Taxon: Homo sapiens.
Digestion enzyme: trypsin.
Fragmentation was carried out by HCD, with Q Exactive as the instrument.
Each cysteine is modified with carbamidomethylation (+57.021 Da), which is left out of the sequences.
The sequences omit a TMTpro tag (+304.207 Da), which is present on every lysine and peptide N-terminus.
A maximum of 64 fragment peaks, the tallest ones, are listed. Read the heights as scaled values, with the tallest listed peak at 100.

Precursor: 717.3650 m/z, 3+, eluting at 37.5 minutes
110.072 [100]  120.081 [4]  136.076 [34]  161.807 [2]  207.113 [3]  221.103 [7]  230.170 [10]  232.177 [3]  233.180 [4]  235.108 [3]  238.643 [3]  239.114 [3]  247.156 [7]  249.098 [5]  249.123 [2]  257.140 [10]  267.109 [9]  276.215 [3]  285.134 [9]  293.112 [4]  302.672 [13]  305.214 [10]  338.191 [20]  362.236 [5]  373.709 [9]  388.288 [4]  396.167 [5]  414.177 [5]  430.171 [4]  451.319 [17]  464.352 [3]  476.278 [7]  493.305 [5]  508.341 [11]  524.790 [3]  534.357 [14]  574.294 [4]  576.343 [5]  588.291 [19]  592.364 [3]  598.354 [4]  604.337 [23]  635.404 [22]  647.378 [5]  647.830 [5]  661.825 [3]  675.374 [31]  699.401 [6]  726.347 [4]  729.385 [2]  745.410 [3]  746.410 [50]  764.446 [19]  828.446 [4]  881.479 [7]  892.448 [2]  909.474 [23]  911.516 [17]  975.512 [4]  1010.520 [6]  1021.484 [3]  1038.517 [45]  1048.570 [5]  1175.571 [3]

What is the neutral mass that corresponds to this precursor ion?
With 1.00728 as the proton mass, (m/z − 1.00728) × 3 = 2149.073 Da.

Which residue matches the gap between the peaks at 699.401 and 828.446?
Between the peaks lies a gap of 129.045, matching glutamate (E), for which the residue mass is 129.043.

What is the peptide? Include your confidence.
GNQAAYEHFETM[+15.9949]K
Match confidence: 0.99
Alternative assignments: none found

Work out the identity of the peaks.
110.07 is immonium H, 746.41 is b5, 1038.52 is b7, 136.08 is immonium Y, 675.37 is b4, 909.47 is b6, 604.34 is b3, 635.40 is y3-CH4SO, 764.45 is y4-CH4SO, 588.29 is b8 2+, 911.52 is y5-CH4SO, 451.32 is y1, 534.36 is y2-CH4SO, 305.21 is cleaved tag, 257.14 is int HF-CO, 267.11 is int EH, 285.13 is int HF, 476.28 is b2, 881.48 is a6, 1010.52 is a7, 699.40 is y3, 249.10 is int EH-H2O, 647.38 is a4, 362.24 is b1, 396.17 is int EHF-H2O, 576.34 is a3, 414.18 is int EHF, 1048.57 is y6-CH4SO, 293.11 is int YE, 120.08 is immonium F, 430.17 is int YEH, 828.45 is y4, 726.35 is b10 2+, 975.51 is y5, 598.35 is y2, 661.83 is b9 2+, 1021.48 is b7-NH3, 235.11 is int AY, 207.11 is int AY-CO, 1175.57 is b8, 239.11 is int EH-CO, 892.45 is b6-NH3, 729.39 is b5-NH3

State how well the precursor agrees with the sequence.
Expected m/z 717.3659; deviation -1.3 ppm.

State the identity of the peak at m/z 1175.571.
mz=1175.571; ion=b8; description=the first 8 residues (GNQAAYEH), charge 1+

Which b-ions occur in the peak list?
b1, b2, b3, b4, b5, b6, b7, b8, b9 and b10.

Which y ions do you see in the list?
y1, y2, y3, y4 and y5.